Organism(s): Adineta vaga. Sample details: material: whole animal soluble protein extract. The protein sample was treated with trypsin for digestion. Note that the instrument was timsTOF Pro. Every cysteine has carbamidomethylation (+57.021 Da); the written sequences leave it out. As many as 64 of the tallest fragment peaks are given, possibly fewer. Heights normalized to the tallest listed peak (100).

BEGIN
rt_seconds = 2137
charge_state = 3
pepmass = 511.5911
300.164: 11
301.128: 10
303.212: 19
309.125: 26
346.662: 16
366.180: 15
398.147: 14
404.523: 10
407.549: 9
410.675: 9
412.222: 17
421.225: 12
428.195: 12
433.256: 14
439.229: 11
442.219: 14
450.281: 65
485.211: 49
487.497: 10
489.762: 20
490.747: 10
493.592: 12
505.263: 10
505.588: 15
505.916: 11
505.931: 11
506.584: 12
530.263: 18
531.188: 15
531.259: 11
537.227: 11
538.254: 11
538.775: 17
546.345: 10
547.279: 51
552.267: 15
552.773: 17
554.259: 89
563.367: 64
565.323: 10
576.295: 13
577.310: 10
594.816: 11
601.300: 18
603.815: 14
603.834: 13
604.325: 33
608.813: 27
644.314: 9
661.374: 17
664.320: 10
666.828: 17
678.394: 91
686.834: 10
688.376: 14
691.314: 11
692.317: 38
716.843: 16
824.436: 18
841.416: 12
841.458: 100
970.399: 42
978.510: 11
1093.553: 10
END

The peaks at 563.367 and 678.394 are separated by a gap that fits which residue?
A gap of 115.027 fits aspartate (D), residue mass 115.027.

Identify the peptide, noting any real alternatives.
#1 (pyro)-QTNLDHYDIFKR | confident, 99%

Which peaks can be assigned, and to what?
y2 303.212
y3 450.281
y4 563.367
y5 678.394
y6 841.458
y6 2+ 421.225
y7 978.510
y7 2+ 489.762
y8 1093.553
y8 2+ 547.279
y9 2+ 603.815
b8 970.399
y3-NH3 433.256
y4-NH3 546.345
y5-NH3 661.374
y6-NH3 824.436
y6-H2O 2+ 412.222
y9-H2O 2+ 594.816
b3-H2O 309.125
b5-H2O 537.227
precursor-H2O 3+ 505.588
precursor-NH3 3+ 505.916
HY internal 301.128
LDH internal 366.180
DHYD internal 531.188

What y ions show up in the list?
y2, y3, y4, y5, y6, y7, y8 and y9.

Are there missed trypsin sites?
Total missed: 1 (after K11).

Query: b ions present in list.
b8.